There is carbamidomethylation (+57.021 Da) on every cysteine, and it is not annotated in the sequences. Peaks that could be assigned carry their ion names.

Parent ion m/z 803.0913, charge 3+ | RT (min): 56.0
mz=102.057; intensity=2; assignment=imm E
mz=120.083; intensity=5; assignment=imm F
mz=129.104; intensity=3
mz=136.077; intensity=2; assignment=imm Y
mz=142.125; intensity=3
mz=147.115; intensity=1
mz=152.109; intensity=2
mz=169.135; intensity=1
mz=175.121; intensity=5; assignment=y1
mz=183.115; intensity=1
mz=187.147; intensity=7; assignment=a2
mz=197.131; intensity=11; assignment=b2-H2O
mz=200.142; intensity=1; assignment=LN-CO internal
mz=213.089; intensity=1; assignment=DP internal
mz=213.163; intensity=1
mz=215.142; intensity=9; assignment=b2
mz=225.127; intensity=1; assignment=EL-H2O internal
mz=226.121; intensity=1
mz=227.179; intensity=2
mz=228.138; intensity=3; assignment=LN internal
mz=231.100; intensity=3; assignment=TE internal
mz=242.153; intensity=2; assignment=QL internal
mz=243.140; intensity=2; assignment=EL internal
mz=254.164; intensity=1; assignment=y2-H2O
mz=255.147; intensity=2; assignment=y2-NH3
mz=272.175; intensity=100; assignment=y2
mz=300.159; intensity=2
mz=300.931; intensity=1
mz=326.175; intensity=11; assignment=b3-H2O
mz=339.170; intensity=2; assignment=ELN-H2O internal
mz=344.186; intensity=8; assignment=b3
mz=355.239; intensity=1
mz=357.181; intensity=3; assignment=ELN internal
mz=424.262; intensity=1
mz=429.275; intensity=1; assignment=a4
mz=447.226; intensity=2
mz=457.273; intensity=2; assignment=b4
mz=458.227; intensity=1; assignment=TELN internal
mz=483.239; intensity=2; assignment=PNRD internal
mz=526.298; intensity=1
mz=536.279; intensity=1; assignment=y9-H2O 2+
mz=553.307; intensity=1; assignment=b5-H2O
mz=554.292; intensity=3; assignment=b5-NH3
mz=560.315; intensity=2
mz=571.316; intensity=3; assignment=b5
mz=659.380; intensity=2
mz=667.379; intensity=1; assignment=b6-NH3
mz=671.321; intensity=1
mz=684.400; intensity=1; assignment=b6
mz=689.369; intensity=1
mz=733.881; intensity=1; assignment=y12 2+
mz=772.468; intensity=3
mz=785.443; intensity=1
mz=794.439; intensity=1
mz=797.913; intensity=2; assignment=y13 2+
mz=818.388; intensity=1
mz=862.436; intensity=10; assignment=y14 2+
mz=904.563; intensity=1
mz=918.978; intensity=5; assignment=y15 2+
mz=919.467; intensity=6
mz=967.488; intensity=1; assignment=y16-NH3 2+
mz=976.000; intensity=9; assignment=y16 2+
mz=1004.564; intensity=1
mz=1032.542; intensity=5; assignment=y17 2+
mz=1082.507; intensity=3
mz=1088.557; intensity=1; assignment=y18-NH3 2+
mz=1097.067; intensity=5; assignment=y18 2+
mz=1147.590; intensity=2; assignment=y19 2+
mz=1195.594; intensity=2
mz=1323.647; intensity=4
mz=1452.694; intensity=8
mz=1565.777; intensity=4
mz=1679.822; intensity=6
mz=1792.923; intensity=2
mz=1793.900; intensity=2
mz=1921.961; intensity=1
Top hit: LTELNIEQLYTFSTPNRDPR
How sure: almost certain, 99%
Molecular formula: C106H167N29O35 | Precursor error: +14.2 ppm | Matched intensity: 76% | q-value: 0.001 | Source protein: NUDIX domain-containing protein (RAK27_01450, A0AAW9JYP2) | Species: Carnobacterium maltaromaticum | Measured neutral mass: 2406.252 Da

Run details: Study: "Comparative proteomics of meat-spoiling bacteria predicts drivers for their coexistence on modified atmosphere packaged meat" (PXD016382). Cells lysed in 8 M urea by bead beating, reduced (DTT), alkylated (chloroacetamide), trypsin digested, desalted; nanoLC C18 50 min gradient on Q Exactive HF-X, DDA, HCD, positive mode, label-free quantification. Sample details: material: bacterial cells; medium: meat simulation medium; time: exponential growth phase. The proteins underwent trypsin digestion. Fragmentation: HCD; instrument: Q Exactive HF-X.